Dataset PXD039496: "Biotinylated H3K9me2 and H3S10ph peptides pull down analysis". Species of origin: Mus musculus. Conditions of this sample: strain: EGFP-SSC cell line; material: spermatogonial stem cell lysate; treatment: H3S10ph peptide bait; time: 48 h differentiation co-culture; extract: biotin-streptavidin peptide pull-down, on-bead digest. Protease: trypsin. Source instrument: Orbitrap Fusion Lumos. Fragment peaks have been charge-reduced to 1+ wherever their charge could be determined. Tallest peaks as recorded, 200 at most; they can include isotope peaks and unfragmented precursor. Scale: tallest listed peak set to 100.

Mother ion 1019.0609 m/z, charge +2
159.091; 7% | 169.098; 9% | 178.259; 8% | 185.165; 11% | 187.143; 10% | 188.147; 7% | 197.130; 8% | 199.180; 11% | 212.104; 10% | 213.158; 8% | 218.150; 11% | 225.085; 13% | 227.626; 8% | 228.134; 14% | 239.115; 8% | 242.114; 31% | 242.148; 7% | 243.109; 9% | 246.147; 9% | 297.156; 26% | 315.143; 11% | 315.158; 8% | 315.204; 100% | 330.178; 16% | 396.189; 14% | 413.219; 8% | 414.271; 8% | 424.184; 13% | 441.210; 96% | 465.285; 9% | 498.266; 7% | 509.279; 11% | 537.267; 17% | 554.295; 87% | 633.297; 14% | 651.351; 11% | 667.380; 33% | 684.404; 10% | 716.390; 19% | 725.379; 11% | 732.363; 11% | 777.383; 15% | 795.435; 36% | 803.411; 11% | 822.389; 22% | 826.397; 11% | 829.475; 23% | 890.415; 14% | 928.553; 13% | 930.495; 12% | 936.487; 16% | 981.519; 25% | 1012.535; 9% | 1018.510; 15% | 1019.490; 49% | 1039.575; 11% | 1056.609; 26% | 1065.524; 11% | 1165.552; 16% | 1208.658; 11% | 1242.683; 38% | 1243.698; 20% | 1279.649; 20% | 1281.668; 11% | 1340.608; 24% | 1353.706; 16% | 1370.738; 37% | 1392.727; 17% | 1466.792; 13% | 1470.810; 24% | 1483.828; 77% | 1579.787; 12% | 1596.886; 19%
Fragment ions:
159.09 → imm W
169.10 → PA internal
185.17 → VL-CO internal
197.13 → VP internal
213.16 → VL internal
218.15 → y2
228.13 → QV internal
242.11 → b2
242.15 → QI internal
297.16 → PAQ internal
315.14 → QW internal
315.20 → y3
414.27 → y4
424.18 → b4-NH3
441.21 → b4
537.27 → b5-NH3
554.30 → b5
667.38 → b6
716.39 → y7
795.44 → b7
829.48 → y8
928.55 → y9
981.52 → b8
1039.58 → y10-NH3
1056.61 → y10
1208.66 → b10
1242.68 → y11
1353.71 → y12-NH3
1370.74 → y12
1466.79 → y13-NH3
1483.83 → y13
Shortlist:
1) (+57.02)-SPAQILQWQVLSNTVPAK, probability 70%
2) anything else, probability 30%
Precursor neutral mass: 2036.107 Da